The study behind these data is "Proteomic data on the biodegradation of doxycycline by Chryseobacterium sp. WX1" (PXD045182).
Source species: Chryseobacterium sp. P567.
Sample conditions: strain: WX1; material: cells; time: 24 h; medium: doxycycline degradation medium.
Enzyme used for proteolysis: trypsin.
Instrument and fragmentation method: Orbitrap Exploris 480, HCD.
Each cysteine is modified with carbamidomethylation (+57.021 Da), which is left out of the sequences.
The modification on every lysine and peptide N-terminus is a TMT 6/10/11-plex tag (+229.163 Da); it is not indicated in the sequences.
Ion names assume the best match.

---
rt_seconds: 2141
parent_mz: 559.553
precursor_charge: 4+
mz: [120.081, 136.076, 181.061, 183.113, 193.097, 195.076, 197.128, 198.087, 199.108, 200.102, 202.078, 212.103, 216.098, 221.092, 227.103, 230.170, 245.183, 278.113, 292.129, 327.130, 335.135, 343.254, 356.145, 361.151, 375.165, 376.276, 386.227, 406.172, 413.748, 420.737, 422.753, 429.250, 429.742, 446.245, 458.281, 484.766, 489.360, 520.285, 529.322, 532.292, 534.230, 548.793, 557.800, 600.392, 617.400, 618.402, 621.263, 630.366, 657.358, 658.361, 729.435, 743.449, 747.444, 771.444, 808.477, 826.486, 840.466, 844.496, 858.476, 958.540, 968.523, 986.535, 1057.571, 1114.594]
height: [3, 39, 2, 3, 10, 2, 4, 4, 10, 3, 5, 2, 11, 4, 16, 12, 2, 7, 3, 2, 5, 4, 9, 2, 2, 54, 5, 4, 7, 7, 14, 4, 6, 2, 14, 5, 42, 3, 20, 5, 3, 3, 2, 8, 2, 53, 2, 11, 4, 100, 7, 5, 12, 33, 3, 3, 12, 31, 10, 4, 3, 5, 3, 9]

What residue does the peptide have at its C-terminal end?
K (lysine).

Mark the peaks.
658.361	b4
376.276	y1
618.402	y3
489.360	y2
136.076	imm(Y)
771.444	b5
844.496	y5
529.322	b3
227.103	int PE
422.753	y5^2+
458.281	b2
230.170	tag ion
747.444	y4
840.466	b6-H2O
630.366	a4
216.098	int SQ
199.108	int PE-CO
858.476	b6
193.097	int GY-CO
356.145	int PEE
1114.594	b9
600.392	y3-H2O
278.113	int YN
729.435	y4-H2O
413.748	y5-H2O^2+
986.535	b7
335.135	int GYN
743.449	a5
958.540	y6
221.092	int GY
406.172	int AGYN
198.087	int SQ-H2O
343.254	b1
1057.571	b8
968.523	b7-H2O
200.102	int QA
826.486	y5-H2O
292.129	int AGY
212.103	int NP
245.183	y2^2+
375.165	int YNP

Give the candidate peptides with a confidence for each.
LDAELSQAGYNPEELK - 99%

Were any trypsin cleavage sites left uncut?
No missed sites.

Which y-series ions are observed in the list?
y1, y2, y3, y4, y5 and y6.

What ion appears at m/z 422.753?
The peak at m/z 422.753 comes from y5^2+, that is, the last 5 residues (PEELK), charge 2+.